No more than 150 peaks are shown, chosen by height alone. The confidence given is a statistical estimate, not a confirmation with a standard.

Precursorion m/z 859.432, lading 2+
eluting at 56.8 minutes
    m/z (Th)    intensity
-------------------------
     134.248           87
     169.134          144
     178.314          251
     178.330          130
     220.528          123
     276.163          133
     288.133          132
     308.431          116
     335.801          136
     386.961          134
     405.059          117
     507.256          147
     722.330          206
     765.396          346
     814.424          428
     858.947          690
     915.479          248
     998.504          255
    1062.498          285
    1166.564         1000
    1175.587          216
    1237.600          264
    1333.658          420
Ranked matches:
* STPVSAIM[Oxidation]TPNPMVTR [90%]
Measured neutral mass: 1716.849 Da; Stretches of unproven order: S1-T2, P3-V4, S5-A6, P10-V14, T15-R16
Matched peaks: y2 (276.163), y14^2 (765.396), y7 (814.424), y8 (915.479), y9-CH4SO (998.504), y9 (1062.498), y10 (1175.587), y12 (1333.658)

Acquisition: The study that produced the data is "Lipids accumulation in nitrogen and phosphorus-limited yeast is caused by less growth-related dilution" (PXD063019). The study covers Yarrowia lipolytica and Rhodotorula toruloides. For digestion, trypsin was used. For these spectra the fragmentation method was HCD.